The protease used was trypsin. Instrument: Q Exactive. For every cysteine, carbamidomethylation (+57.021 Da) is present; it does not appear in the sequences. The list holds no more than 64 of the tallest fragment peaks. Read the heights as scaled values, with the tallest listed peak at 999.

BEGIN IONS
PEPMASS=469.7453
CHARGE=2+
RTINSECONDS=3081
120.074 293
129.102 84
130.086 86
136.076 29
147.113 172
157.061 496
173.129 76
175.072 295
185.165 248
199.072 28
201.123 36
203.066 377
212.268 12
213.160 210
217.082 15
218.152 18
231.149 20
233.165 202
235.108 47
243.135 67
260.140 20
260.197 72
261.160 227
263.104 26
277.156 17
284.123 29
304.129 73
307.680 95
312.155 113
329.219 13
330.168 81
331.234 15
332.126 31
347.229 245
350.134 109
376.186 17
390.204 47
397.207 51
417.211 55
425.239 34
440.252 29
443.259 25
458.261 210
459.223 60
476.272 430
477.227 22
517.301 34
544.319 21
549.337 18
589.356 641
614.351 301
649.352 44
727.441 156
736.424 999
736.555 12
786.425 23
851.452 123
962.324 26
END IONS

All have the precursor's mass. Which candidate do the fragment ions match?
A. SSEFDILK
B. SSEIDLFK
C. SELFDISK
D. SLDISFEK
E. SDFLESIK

Choice E, SDFLESIK.

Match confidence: almost certain, 99%
Peak identities: y1 = 147.11, y2 = 260.20, y3 = 347.23, y4 = 476.27, y5 = 589.36, y6 = 736.42, y7 = 851.45, b2 = 203.07, b3 = 350.13, y1-H2O = 129.10, y1-NH3 = 130.09, y3-H2O = 329.22, y4-H2O = 458.26, b3-H2O = 332.13, a2 = 175.07, int. SI-CO = 173.13, int. ES-H2O = 199.07, int. SI = 201.12, int. ES = 217.08, int. FL-CO = 233.17, int. DF-CO = 235.11, int. LE = 243.14, int. FL = 261.16, int. DF = 263.10, int. LES-H2O = 312.16, int. LES = 330.17, int. DFL = 376.19, int. FLE = 390.20